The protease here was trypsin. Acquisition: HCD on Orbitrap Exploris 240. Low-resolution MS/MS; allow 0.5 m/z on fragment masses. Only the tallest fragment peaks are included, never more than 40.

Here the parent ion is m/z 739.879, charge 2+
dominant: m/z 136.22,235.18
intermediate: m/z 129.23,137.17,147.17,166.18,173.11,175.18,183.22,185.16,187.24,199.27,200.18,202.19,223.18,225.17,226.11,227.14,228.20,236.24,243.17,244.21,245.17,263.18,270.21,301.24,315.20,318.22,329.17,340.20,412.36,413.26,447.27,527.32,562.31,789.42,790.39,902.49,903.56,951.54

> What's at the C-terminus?
K (lysine).

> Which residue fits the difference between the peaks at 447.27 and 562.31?
Observed difference: 115.04. Matching residue: aspartate (D). Residue mass: 115.03.

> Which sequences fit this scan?
#1 YVSNILGGLDENGK: 0.99

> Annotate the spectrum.
129.23: y1-H2O; 147.17: y1; 235.18: a2; 263.18: b2; 318.22: y3; 447.27: y4; 562.31: y5; 789.42: y8; 902.49: y9

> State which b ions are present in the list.
b2.

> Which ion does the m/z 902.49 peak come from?
m/z 902.49 = y9; the last 9 residues (LGGLDENGK), charge 1+.

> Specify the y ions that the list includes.
y1, y3, y4, y5, y8 and y9.